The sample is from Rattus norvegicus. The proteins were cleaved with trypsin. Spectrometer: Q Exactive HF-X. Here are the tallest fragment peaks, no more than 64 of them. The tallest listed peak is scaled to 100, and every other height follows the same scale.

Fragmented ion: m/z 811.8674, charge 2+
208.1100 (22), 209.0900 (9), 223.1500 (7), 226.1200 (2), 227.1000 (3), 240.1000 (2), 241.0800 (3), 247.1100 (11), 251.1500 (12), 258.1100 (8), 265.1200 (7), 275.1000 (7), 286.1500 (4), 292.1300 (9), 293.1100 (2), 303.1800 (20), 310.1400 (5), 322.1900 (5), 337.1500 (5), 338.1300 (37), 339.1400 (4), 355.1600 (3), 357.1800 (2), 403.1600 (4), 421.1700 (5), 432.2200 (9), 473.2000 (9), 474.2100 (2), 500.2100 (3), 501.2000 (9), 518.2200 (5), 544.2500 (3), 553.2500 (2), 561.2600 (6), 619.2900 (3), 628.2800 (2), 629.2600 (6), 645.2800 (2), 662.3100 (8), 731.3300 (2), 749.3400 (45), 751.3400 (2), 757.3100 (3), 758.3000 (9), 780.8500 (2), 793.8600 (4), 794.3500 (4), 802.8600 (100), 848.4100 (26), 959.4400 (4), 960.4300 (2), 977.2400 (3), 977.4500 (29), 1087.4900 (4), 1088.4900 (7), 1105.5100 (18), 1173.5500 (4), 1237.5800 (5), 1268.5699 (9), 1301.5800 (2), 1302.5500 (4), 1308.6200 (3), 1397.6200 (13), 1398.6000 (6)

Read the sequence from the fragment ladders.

A precursor at m/z 811.8674 with charge 2+ means a neutral mass of 1621.720 Da.

y series, read from the C-terminus, starting from water plus a proton (19.018):
y2 303.1800: +284.1622 = a mass that would fit Q + R
y3 432.2200: +129.0400 = E
y4 561.2600: +129.0400 = E
y5 662.3100: +101.0500 = T
y6 749.3400: +87.0300 = S
y7 848.4100: +99.0700 = V
y8 977.4500: +129.0400 = E
y9 1105.5100: +128.0600 = Q
y10 1268.5699: +163.0599 = Y
y11 1397.6200: +129.0501 = E
From the final y ion to the full peptide (MH+): 225.11 = a mass that would fit P + Q

b-ion ladder, read starting at the N-terminus, from a single proton (1.007):
b2 226.1200: +225.1127 = a mass that would fit P + Q
b3 355.1600: +129.0400 = E
b4 518.2200: +163.0600 = Y

Putting the steps together: {225.1127}EYQEVSTEE{284.1622}. This is not a full sequence.

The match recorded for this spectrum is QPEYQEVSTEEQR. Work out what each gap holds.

Gap 225.1127 -> QP (225.111)
Gap 284.1622 -> QR (284.160)
Total: 1621.722 Da calculated, 1621.720 Da from the precursor.

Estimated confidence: secure
Assignments: 303.1800 (y(2)) | 432.2200 (y(3)) | 561.2600 (y(4)) | 662.3100 (y(5)) | 749.3400 (y(6)) | 848.4100 (y(7)) | 977.4500 (y(8)) | 1105.5100 (y(9)) | 553.2500 (y(9)++) | 1268.5699 (y(10)) | 1397.6200 (y(11)) | 226.1200 (b(2)) | 355.1600 (b(3)) | 518.2200 (b(4)) | 286.1500 (y(2)-NH3) | 645.2800 (y(5)-NH3) | 731.3300 (y(6)-H2O) | 959.4400 (y(8)-H2O) | 960.4300 (y(8)-NH3) | 1087.4900 (y(9)-H2O) | 1088.4900 (y(9)-NH3) | 544.2500 (y(9)-H2O++) | 208.1100 (b(2)-H2O) | 209.0900 (b(2)-NH3) | 337.1500 (b(3)-H2O) | 338.1300 (b(3)-NH3) | 500.2100 (b(4)-H2O) | 501.2000 (b(4)-NH3) | 628.2800 (b(5)-H2O) | 629.2600 (b(5)-NH3) | 757.3100 (b(6)-H2O) | 758.3000 (b(6)-NH3) | 1302.5500 (b(11)-H2O) | 802.8600 (p-H2O++) | 227.1000 (PE internal) | 258.1100 (QE internal) | 265.1200 (EY-CO internal) | 275.1000 (EY-H2O internal) | 292.1300 (YQ internal) | 293.1100 (EY internal) | 403.1600 (EYQ-H2O internal) | 421.1700 (EYQ internal)